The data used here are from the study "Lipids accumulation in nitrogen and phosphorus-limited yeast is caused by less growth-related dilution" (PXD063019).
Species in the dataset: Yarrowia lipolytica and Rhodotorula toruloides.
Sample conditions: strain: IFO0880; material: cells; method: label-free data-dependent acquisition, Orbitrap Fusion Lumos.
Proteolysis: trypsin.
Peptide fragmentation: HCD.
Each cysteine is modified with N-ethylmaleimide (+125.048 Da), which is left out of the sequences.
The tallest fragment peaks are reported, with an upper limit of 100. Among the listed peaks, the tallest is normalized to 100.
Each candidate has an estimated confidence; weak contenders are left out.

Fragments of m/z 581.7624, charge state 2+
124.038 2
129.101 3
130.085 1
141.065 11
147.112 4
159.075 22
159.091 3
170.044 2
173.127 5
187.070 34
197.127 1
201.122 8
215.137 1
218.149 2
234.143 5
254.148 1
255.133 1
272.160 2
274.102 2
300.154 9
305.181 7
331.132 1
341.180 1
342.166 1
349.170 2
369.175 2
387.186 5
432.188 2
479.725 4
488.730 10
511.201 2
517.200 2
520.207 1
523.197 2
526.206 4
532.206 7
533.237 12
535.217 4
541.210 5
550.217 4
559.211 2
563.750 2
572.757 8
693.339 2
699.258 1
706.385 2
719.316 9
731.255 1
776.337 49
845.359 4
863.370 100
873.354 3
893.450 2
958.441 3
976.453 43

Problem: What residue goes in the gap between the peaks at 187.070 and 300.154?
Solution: The spacing of 113.084 matches leucine or isoleucine (L/I), whose residue mass is 113.084.

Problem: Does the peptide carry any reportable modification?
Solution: No.

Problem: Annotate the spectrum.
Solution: 147.112 y1+, 218.149 y2+, 305.181 y3+, 533.237 y4+, 719.316 y5+, 776.337 y6+, 863.370 y7+, 432.188 y7++, 976.453 y8+, 488.730 y8++, 187.070 b2+, 300.154 b3+, 387.186 b4+, 129.101 y1-H2O+, 130.085 y1-NH3+, 201.122 y2-NH3+, 845.359 y7-H2O+, 958.441 y8-H2O+, 479.725 y8-H2O++, 369.175 b4-H2O+, 159.075 a2+, 272.160 a3+, 572.757 prec-H2O++, 159.091 imm. W

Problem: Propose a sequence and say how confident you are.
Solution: GELSGWCSAK
Estimated probability: 0.99

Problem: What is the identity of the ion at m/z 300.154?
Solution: The ion observed at m/z 300.154 is b3+. It represents the first 3 residues (GEL), charge 1+.

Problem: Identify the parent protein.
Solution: Aconitate hydratase (Rt10032_c11g4609, A0A511KJN2, Rhodotorula toruloides), residues 516 to 525; it is shared, with other genes numbering 3.

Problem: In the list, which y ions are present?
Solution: y1, y2, y3, y4, y5, y6, y7 and y8.

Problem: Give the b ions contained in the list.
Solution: b2, b3 and b4.